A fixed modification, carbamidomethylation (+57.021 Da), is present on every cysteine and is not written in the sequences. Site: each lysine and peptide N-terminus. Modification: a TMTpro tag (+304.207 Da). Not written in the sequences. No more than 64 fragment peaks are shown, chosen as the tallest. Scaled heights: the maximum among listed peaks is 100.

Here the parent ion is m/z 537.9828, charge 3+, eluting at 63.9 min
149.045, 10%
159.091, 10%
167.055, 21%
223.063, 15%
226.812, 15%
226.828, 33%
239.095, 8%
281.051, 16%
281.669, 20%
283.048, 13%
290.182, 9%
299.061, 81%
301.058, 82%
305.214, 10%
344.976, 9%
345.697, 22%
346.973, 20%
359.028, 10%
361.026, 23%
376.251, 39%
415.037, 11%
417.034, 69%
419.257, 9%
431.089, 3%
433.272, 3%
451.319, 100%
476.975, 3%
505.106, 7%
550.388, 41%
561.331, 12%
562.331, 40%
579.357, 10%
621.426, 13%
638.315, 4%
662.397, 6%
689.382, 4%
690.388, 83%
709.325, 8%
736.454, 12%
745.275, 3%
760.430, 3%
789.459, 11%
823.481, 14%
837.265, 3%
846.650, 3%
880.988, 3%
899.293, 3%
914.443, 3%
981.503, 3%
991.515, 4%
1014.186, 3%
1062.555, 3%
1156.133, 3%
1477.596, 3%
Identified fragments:
159.091: immonium W
305.214: intact tag
376.251: b1
451.319: y1
550.388: y2
562.331: b2
621.426: y3
662.397: a3
690.388: b3
736.454: y4
789.459: b4
823.481: y5
991.515: b6
1062.555: b7
Best candidate: AWQVSDAVK
How sure: 99%
Mods: only the fixed ones
Elemental formula: C61[13C]14H120N14[15N]4O20
Calculated monoisotopic mass: 1610.9277 Da
Explained intensity: 40%
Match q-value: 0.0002
Observed mass: 1610.927 Da

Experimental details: Digestion enzyme: trypsin. These spectra were measured on Orbitrap Fusion Lumos.